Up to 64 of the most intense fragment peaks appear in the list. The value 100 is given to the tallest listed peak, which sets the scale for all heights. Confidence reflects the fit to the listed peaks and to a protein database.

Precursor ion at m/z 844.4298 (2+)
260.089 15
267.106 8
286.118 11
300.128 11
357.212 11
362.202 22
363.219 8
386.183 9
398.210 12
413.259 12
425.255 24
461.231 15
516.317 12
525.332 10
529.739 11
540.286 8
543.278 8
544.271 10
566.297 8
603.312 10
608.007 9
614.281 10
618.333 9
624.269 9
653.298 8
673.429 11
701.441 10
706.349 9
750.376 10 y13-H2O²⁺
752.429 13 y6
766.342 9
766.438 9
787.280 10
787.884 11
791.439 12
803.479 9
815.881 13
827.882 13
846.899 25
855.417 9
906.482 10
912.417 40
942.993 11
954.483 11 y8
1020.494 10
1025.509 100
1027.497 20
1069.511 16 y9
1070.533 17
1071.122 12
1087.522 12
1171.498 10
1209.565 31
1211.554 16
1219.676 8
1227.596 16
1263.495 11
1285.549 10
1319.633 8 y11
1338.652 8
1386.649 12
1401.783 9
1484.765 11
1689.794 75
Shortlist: {"VAVVSYDSDTSYLIR": "90%"}
Modifications: none
Chemical formula: C75H118N18O26
Monoisotopic mass: 1686.8465 Da
Cleavages seen: 4 of 14
Source protein: Collagen alpha-5(VI) chain (Col6a5, A6H584)
Residues: 1833-1847
Observed mass: 1686.845 Da
Order not shown by the fragments: V1-V4, S5-Y6, S8-D9, T10-R15

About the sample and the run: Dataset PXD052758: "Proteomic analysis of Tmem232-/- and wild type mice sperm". Source species: Mus musculus. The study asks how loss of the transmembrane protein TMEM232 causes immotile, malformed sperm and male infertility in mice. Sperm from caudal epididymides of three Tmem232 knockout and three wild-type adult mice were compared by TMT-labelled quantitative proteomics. Recorded for this sample: material: sperm from caudal epididymis; time: 8 weeks old; multiplexed genotypes: Tmem232 knockout and wild type. The digesting enzyme was trypsin. Spectra were acquired on timsTOF Pro. The peak lists were processed by MaxQuant, which moves fragments of known charge to their 1+ m/z.